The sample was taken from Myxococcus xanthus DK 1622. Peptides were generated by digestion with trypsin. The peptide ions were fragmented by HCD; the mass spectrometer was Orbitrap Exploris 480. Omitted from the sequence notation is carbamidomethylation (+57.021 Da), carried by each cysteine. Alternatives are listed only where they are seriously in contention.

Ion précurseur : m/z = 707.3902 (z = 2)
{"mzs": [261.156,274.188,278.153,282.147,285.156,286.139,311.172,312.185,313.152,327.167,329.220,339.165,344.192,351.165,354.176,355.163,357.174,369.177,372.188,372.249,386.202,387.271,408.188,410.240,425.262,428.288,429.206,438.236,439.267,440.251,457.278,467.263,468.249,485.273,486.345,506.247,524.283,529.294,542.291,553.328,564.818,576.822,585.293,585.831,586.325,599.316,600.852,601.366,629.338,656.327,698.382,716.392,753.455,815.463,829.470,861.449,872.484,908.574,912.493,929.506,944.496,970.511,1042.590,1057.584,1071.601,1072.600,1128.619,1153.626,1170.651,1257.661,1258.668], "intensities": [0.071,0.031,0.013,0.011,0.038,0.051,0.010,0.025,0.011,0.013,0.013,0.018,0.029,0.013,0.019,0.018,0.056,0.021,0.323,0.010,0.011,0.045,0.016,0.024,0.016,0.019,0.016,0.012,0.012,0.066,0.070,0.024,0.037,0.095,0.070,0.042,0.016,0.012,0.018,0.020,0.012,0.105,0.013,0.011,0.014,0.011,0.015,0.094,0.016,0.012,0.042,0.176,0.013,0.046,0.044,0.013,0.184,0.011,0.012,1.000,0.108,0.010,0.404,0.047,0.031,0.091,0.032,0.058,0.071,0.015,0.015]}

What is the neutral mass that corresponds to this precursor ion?
1412.766 Da, found by subtracting 1.00728 from the m/z and multiplying the difference by 2.

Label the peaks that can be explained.
ion	m/z
y2	274.188
internal GVQ	285.156
a4	344.192
b4-H2O	354.176
b4-NH3	355.163
b4	372.188
y3	387.271
a5	457.278
b5-H2O	467.263
b5-NH3	468.249
b5	485.273
y4	486.345
b6-H2O	524.283
b6	542.291
y11-H2O(2+)	576.822
y11(2+)	585.831
b7	599.316
y5	601.366
b8	698.382
y6	716.392
y7	815.463
y8	872.484
y9	929.506
y10	1042.590
y11-NH3	1153.626
y11	1170.651

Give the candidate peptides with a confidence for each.
* SGVQIGGVDDVLVR [confident, 99%]

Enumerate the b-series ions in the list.
b4, b5, b6, b7 and b8.

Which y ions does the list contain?
y2, y3, y4, y5, y6, y7, y8, y9, y10 and y11.